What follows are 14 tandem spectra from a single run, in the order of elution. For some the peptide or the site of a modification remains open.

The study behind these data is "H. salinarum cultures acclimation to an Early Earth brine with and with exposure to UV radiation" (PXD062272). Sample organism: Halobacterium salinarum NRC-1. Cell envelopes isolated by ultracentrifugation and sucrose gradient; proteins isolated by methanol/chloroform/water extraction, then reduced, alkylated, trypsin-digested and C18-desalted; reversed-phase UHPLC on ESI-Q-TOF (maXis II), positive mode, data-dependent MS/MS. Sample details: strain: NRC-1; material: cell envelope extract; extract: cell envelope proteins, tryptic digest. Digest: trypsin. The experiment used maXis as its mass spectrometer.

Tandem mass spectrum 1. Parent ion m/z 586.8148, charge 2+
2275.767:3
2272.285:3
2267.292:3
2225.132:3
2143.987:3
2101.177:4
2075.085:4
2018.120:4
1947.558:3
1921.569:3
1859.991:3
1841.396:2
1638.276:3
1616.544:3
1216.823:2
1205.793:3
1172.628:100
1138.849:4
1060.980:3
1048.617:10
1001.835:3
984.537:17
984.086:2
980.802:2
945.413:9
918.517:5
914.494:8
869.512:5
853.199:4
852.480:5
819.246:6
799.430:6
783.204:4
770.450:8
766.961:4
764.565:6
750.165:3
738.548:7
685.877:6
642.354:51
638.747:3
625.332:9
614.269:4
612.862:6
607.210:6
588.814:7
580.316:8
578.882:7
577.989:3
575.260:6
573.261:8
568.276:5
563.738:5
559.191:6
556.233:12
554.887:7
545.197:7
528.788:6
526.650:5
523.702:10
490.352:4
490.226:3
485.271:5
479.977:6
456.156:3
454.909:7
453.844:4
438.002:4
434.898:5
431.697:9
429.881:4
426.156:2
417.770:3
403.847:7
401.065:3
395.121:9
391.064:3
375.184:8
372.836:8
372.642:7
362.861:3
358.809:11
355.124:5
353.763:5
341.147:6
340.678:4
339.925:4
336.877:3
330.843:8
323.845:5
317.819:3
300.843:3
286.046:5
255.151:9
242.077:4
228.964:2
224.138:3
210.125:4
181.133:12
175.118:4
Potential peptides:
#1 TSDVKPQLER (0.90)
Share of listed intensity explained: 30% | Organism: Halobacterium salinarum | Neutral mass: 1171.615 Da
What each peak is: {"175.118": "y1", "642.354": "y5", "770.450": "y6", "869.512": "y7", "984.537": "y8", "625.332": "y5-NH3", "852.480": "y7-NH3", "1172.628": "p"}

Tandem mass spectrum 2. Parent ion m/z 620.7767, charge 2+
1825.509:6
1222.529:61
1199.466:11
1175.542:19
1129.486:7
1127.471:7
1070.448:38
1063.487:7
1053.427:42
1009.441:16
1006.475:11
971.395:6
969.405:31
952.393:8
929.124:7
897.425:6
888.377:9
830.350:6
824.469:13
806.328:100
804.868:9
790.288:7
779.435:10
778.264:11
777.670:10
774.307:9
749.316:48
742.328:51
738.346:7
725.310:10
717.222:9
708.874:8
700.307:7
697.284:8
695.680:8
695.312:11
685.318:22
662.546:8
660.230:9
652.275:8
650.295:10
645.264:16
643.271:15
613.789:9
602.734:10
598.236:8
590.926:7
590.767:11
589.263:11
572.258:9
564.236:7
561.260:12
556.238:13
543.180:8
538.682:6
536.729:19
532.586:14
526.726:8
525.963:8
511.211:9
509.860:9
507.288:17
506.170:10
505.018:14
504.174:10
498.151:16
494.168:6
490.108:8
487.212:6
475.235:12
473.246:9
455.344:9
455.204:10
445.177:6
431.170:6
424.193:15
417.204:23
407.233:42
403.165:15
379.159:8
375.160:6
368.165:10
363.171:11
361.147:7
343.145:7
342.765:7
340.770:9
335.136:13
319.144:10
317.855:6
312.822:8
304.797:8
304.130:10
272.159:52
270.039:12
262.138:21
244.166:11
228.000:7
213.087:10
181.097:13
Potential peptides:
#1 LGTYGPM[+15.9949]ENDK (0.99)
Share of listed intensity explained: 30% | Neutral mass: 1239.539 Da
What each peak is: {"262.138": "y2", "749.316": "y6", "375.160": "y6^2+", "806.328": "y7", "969.405": "y8", "1070.448": "y9", "1127.471": "y10", "564.236": "y10^2+", "272.159": "b3", "487.212": "y4-H2O", "685.318": "y6-CH4SO", "1053.427": "y9-NH3", "526.726": "y9-H2O^2+", "244.166": "a3", "379.159": "int GTYG"}

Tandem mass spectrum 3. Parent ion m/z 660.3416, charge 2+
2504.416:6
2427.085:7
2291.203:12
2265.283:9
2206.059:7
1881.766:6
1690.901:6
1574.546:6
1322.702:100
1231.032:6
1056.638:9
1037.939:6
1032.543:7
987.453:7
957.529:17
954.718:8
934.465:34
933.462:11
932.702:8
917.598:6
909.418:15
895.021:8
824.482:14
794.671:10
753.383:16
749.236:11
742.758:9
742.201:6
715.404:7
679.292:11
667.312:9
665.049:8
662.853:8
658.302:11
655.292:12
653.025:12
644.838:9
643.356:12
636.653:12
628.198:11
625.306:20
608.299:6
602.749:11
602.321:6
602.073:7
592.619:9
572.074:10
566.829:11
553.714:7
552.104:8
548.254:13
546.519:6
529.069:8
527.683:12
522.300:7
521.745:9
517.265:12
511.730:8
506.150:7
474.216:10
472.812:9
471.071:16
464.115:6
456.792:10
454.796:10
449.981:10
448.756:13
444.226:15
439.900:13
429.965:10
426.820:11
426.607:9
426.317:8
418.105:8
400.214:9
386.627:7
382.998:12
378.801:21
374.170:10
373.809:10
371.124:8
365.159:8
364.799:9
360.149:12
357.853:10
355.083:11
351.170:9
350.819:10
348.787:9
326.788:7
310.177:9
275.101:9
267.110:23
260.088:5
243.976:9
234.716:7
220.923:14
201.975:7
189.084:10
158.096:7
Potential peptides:
#1 TSVVGGTEVLSDR (0.90)
Share of listed intensity explained: 5% | Organism: Halobacterium salinarum | Neutral mass: 1318.669 Da
What each peak is: {"933.462": "y9", "1032.543": "y10", "189.084": "b2", "602.321": "b7", "360.149": "y3-NH3", "351.170": "y6-NH3^2+"}

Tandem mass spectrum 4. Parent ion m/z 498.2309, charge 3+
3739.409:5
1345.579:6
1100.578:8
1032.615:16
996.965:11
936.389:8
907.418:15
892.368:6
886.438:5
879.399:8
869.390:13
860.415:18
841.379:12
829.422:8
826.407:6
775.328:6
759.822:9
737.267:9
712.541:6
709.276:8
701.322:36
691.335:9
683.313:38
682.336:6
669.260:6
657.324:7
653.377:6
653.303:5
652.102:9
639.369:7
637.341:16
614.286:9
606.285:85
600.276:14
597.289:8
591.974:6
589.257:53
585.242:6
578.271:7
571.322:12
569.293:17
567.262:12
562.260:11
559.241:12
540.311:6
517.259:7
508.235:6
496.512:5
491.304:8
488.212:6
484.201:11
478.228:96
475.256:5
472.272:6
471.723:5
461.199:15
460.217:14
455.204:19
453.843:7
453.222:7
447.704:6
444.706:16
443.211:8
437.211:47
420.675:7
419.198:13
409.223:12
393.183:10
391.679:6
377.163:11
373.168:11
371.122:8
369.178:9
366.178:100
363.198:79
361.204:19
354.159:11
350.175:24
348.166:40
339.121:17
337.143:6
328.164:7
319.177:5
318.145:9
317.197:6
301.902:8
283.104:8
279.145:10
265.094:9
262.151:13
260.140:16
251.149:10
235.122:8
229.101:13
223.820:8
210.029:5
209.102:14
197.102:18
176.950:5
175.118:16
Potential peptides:
#1 DLHAYTWQDTSR (0.99)
Share of listed intensity explained: 49% | Organism: Halobacterium salinarum | Neutral mass: 1491.671 Da
What each peak is: {"175.118": "y1", "262.151": "y2", "363.198": "y3", "478.228": "y4", "606.285": "y5", "366.178": "b3", "437.211": "b4", "600.276": "b5", "701.322": "b6", "508.235": "b8^2+", "460.217": "y4-H2O", "461.199": "y4-NH3", "589.257": "y5-NH3", "775.328": "y6-NH3", "348.166": "b3-H2O", "419.198": "b4-H2O", "683.313": "b6-H2O", "869.390": "b7-H2O", "209.102": "int HA", "251.149": "int LH"}

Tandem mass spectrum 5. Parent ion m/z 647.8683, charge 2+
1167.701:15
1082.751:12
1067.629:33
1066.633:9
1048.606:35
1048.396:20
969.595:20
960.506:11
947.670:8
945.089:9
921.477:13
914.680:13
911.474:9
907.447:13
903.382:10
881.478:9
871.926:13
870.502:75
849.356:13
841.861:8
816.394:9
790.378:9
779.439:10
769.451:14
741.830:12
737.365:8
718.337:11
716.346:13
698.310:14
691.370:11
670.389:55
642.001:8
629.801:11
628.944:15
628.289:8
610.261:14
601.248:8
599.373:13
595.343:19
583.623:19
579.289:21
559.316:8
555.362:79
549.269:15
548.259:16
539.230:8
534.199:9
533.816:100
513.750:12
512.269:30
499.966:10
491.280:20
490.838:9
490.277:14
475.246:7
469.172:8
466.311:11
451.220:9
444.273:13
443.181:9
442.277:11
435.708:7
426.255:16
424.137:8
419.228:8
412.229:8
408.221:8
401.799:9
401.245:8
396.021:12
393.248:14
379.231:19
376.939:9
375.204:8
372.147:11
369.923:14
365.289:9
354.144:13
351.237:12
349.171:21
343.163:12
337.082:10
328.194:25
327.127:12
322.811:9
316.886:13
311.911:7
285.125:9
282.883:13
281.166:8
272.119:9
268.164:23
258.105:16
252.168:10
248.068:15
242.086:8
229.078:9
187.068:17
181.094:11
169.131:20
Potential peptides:
#1 EVPVTVDIPVAR (0.99)
Share of listed intensity explained: 30% | Organism: Halobacterium salinarum | Neutral mass: 1293.722 Da
What each peak is: {"442.277": "y4", "555.362": "y5", "670.389": "y6", "769.451": "y7", "870.502": "y8", "1066.633": "y10", "533.816": "y10^2+", "328.194": "y3-NH3", "1048.606": "y10-H2O", "268.164": "int PVA", "512.269": "int PVTVD"}

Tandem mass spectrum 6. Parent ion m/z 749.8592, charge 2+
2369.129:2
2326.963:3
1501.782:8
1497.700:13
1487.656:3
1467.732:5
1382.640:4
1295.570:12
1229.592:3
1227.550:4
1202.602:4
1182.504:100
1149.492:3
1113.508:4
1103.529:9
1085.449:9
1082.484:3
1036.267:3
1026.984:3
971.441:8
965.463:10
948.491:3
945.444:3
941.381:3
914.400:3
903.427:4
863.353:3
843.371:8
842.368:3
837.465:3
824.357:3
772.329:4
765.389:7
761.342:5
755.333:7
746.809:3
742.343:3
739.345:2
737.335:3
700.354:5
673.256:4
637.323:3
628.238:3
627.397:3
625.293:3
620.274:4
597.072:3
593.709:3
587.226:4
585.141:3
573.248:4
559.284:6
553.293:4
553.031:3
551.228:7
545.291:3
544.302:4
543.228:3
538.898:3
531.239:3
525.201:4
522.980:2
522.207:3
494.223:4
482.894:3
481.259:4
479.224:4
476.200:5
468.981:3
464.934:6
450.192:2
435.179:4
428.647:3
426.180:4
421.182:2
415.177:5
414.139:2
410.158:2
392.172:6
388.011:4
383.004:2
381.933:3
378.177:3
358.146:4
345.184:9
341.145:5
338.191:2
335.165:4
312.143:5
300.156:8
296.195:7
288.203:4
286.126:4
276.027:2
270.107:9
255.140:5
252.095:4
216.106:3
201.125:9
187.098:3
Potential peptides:
#1 TAVDFAEQGYELR (0.90)
Share of listed intensity explained: 6% | Organism: Halobacterium salinarum | Neutral mass: 1497.704 Da
What each peak is: {"288.203": "y2", "637.323": "y5", "765.389": "y6", "965.463": "y8", "1227.550": "y10", "1082.484": "b10"}
Probably co-isolated: ISIPDGASGFGTMDK/2 at m/z 748.36, with y4 494.223, y7 755.333, y8 842.368, y11 1085.449, b12 1103.529, y12 1182.504

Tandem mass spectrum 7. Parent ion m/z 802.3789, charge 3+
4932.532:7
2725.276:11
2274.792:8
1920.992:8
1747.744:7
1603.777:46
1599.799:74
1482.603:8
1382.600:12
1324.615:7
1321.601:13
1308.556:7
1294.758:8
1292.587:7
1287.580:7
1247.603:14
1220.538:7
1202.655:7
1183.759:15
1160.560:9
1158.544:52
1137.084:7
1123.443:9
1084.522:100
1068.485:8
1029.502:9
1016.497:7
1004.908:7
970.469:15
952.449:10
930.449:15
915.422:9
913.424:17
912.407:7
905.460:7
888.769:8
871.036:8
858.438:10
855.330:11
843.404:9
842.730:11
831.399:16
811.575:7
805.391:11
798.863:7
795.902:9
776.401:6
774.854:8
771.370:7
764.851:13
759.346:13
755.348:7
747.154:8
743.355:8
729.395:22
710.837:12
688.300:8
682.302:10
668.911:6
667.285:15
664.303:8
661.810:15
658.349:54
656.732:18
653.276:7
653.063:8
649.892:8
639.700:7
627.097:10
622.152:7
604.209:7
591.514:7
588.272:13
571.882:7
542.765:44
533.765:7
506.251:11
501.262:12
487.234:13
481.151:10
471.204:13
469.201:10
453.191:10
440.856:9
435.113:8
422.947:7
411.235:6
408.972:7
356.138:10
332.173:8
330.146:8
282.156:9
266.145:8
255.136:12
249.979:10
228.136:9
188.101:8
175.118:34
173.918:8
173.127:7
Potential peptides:
#1 HALSGDTFTVEYPEEAPEVSAR (0.90)
Share of listed intensity explained: 34% | Organism: Halobacterium salinarum | Neutral mass: 2404.115 Da
What each peak is: {"175.118": "y1", "658.349": "y6", "729.395": "y7", "858.438": "y8", "1084.522": "y10", "542.765": "y10^2+", "1247.603": "y11", "970.469": "y17^2+", "682.302": "b7", "930.449": "b9", "1029.502": "b10", "1158.544": "b11", "1321.601": "b12", "533.765": "y10-H2O^2+", "664.303": "b7-H2O", "912.407": "b9-H2O", "506.251": "b10-H2O^2+", "653.276": "int PEEAPE"}

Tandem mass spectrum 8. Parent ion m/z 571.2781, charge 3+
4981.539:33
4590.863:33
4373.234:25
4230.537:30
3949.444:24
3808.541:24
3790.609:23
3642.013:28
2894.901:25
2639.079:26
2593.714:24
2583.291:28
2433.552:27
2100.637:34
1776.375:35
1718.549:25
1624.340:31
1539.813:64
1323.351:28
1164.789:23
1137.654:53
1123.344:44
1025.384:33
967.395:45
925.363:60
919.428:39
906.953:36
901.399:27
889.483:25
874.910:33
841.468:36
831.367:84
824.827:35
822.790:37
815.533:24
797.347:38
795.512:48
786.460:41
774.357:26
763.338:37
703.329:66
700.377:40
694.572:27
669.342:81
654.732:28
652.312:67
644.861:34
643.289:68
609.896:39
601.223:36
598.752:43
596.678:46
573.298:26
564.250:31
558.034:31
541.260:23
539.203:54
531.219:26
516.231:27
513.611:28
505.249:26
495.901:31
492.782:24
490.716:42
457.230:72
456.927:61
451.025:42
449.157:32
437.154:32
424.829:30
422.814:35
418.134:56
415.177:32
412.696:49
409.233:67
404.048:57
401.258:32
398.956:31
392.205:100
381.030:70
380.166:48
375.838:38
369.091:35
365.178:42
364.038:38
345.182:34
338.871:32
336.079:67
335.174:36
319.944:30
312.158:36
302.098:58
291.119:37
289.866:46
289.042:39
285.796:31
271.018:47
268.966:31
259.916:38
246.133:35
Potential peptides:
#1 TALDDADIDIPYPHR (0.60)
Neutral mass: 1710.812 Da
What each peak is: {"409.233": "y3", "669.342": "y5", "335.174": "y5^2+", "516.231": "b5", "392.205": "y3-NH3", "652.312": "y5-NH3"}

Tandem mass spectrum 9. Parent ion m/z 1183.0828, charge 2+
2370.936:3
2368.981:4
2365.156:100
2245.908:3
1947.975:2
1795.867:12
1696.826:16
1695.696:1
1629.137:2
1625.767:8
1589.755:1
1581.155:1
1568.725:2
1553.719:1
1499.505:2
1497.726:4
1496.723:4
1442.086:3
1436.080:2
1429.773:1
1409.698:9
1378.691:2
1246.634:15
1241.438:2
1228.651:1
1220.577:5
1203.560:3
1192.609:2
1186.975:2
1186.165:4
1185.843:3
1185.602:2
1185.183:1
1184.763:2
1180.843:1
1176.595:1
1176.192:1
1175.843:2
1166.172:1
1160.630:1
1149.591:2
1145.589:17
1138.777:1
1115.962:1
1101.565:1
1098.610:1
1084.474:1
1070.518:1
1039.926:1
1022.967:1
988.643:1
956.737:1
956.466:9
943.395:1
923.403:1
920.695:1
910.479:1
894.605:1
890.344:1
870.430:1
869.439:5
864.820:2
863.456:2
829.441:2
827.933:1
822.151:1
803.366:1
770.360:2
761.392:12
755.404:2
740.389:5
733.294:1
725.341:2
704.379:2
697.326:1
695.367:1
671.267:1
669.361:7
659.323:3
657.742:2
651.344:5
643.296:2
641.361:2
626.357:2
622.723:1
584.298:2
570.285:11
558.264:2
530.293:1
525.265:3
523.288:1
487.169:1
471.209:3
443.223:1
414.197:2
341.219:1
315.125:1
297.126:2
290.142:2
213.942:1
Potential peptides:
#1 GVNEAVVAESYTPTSVGGPFLDR (0.90)
Share of listed intensity explained: 68% | Neutral mass: 2364.151 Da
What each peak is: {"290.142": "y2", "704.379": "y6", "761.392": "y7", "1145.589": "y11", "1246.634": "y12", "1409.698": "y13", "1496.723": "y14", "1625.767": "y15", "1696.826": "y16", "1795.867": "y17", "471.209": "b5", "570.285": "b6", "669.361": "b7", "740.389": "b8", "869.439": "b9", "956.466": "b10", "1220.577": "b12", "1947.975": "y19-H2O", "651.344": "b7-H2O", "1203.560": "b12-NH3", "443.223": "a5", "641.361": "a7", "2365.156": "p", "341.219": "int AVVA", "414.197": "int VNEA", "1497.726": "y14 13C"}

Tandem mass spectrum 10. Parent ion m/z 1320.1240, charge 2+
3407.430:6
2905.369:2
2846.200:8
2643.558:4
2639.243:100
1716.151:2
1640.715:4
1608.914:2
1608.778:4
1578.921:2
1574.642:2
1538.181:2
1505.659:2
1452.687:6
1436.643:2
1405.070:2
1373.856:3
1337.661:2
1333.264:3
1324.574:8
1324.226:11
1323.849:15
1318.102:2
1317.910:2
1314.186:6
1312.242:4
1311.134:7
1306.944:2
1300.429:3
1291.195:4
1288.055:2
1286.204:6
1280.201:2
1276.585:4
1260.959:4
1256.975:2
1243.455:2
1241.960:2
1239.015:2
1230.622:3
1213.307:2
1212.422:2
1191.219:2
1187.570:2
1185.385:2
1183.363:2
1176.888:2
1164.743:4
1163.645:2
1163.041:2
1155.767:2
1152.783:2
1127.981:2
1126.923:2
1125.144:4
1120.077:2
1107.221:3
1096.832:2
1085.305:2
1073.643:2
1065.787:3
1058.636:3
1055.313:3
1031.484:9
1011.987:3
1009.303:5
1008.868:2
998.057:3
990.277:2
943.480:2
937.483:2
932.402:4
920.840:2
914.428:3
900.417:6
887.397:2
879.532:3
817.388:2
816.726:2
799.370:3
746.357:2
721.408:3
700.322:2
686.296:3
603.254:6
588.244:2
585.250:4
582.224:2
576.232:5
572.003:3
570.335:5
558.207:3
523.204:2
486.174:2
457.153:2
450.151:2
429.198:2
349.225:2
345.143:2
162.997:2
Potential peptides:
#1 TGTDEVTIDVGVDANGGTYGFGPAAVR (0.90)
Share of listed intensity explained: 38% | Organism: Halobacterium salinarum | Neutral mass: 2638.233 Da
What each peak is: {"570.335": "y6", "937.483": "y9", "1337.661": "y14", "1452.687": "y15", "1608.778": "y17", "603.254": "b6", "817.388": "b8", "1031.484": "b10", "1187.570": "b12", "486.174": "b5-H2O", "585.250": "b6-H2O", "686.296": "b7-H2O", "799.370": "b8-H2O", "1311.134": "p-H2O^2+", "2639.243": "p"}

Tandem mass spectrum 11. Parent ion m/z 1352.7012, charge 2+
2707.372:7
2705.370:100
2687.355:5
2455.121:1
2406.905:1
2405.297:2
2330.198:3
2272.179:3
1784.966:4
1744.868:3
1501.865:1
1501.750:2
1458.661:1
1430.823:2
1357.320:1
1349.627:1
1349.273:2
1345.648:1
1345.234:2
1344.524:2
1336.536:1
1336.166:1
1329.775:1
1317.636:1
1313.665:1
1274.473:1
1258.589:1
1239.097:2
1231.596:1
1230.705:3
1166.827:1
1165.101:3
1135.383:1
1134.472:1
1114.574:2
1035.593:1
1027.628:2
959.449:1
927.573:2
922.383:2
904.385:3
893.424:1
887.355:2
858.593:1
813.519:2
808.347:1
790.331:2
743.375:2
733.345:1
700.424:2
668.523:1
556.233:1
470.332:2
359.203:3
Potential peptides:
#1 IYVTPSSLVGSVGVISSVSENNGVPSR (0.90)
Share of listed intensity explained: 8% | Organism: Halobacterium salinarum | Neutral mass: 2703.388 Da
What each peak is: {"359.203": "y3", "743.375": "y7", "959.449": "y9", "1345.648": "y13", "1501.750": "y15", "1744.868": "y18", "1114.574": "y23^2+", "1165.101": "y24^2+"}
Probably co-isolated: EFSAGSGATNPDAATVGFVGGIETPLIK/2 at m/z 1353.68, with y4 470.332, y6 700.424, b9 808.347, b10 922.383, y12 1230.705, y13 1329.775, y14 1430.823, y18 1784.966, y24 2272.179

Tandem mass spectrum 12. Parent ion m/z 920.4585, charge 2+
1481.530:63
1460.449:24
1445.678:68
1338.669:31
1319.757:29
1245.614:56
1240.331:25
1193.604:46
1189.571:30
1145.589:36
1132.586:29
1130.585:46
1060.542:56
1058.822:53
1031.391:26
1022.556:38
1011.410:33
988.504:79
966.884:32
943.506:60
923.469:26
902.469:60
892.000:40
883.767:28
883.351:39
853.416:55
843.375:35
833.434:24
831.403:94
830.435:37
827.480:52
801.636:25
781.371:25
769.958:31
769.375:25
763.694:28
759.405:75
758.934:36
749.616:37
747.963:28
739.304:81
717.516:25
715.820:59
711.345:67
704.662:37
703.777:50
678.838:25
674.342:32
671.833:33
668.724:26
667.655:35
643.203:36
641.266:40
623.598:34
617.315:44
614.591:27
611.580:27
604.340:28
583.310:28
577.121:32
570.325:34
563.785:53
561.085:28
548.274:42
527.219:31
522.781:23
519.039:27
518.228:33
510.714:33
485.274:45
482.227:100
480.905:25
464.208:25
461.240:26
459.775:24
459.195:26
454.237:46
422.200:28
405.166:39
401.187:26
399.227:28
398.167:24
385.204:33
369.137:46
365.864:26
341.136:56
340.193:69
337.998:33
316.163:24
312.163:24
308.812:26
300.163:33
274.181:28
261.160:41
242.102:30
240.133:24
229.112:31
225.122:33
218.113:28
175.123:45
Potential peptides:
#1 [-17.0265]-QQELLDAASAAAADLDVR (0.99)
Share of listed intensity explained: 15% | Organism: Halobacterium salinarum | Neutral mass: 1838.902 Da
What each peak is: {"617.315": "y5", "759.405": "y7", "830.435": "y8", "988.504": "y10", "1130.585": "y12", "1245.614": "y13", "369.137": "b3", "482.227": "b4", "781.371": "b7", "485.274": "y4-NH3", "464.208": "b4-H2O"}

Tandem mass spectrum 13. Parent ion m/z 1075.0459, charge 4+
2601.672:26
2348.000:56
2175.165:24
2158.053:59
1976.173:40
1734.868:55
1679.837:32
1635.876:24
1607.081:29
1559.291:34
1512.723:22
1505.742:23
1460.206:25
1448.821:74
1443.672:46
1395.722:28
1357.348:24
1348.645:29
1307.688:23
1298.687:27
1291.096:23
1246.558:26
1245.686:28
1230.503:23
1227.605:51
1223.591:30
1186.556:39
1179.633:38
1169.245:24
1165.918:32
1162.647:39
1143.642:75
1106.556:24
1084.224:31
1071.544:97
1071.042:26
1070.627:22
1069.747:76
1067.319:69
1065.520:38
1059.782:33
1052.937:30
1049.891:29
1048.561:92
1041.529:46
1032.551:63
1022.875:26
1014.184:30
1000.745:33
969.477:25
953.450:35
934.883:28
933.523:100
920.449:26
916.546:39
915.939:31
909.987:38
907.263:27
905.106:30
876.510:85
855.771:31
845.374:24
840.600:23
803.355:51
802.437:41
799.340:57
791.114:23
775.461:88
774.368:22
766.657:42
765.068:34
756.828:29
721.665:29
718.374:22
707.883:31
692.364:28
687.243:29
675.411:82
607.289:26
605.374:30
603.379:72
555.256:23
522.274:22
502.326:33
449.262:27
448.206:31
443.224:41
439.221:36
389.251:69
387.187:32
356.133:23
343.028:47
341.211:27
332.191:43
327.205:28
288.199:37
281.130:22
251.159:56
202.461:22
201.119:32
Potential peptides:
#1 VTNQIFDTLIQFKPGTSGELTSGLADDWTLDGTTATLTLR (0.90)
Share of listed intensity explained: 23% | Neutral mass: 4296.154 Da
What each peak is: {"288.199": "y2", "389.251": "y3", "502.326": "y4", "603.379": "y5", "775.461": "y7", "876.510": "y8", "933.523": "y9", "1048.561": "y10", "1512.723": "y29^2+", "201.119": "b2", "443.224": "b4", "1032.551": "b9", "1143.642": "y11-H2O", "1245.686": "y12-NH3", "387.187": "int SGEL"}

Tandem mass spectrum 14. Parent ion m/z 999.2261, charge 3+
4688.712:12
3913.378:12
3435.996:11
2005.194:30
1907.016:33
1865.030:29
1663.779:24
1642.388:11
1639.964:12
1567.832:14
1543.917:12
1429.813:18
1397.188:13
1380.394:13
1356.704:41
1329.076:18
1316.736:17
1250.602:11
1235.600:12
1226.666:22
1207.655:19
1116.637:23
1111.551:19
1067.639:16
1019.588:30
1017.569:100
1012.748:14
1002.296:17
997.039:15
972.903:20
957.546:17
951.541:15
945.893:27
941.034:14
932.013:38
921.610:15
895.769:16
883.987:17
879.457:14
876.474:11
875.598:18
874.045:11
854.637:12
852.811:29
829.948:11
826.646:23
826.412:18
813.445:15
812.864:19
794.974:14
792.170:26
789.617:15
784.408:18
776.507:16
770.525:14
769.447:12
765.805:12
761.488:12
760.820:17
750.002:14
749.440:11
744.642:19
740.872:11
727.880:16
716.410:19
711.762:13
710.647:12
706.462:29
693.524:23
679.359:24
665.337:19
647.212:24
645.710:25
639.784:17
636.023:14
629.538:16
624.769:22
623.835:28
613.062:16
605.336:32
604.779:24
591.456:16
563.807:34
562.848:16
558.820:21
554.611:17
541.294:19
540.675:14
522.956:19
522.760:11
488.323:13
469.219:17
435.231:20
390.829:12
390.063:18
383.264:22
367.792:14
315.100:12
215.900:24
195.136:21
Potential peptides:
#1 MNVRPQVIATVM[+15.9949]PLLSLVPVALYAAGQK (0.50)
#2 M[+15.9949]NVRPQVIATVMPLLSLVPVALYAAGQK (0.40)
Positional isomers that this scan does not fully resolve.
Organism: Halobacterium salinarum | Neutral mass: 2994.656 Da
What each peak is (top candidate): {"1017.569": "y10", "1116.637": "y11", "558.820": "y11^2+", "1316.736": "y13", "1429.813": "y14", "1639.964": "y16", "605.336": "b11^2+", "1356.704": "b12", "883.987": "b16^2+", "932.013": "b17-NH3^2+"}